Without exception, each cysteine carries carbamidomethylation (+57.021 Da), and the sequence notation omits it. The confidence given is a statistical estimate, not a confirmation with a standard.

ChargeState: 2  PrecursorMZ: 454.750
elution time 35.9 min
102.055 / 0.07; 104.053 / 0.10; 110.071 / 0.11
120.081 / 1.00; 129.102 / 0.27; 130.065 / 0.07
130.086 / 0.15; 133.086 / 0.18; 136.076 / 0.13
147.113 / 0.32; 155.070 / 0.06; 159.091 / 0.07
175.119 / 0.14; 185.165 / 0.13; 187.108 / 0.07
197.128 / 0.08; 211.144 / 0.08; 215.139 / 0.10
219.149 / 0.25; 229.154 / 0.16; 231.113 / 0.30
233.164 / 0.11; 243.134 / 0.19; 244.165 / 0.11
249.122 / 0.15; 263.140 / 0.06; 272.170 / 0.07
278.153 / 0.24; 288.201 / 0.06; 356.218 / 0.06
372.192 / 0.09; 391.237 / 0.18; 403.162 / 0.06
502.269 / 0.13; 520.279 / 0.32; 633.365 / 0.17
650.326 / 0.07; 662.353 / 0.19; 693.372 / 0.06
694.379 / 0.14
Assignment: M(ox)KIELMK [probable, 90%]
Mods: oxidation on M1 | Calculated monoisotopic mass: 907.4871 Da | Backbone bonds with an ion: 5 of 6 | Measured neutral mass: 907.485 Da | Residues the ladder does not order: M1-K2
Marked peaks: y1 at 147.113; y4 at 520.279; y1-H2O at 129.102; y2 at 278.153; y3 at 391.237; y5 at 633.365; y1-NH3 at 130.086; y4-H2O at 502.269; immonium M at 104.053; b3-NH3 at 372.192; immonium E at 102.055; internal IEL at 356.218

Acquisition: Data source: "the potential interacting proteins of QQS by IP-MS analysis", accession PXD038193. Sample origin: Arabidopsis thaliana. The digest was prepared with trypsin. Note that the data were acquired on LTQ with HCD fragmentation.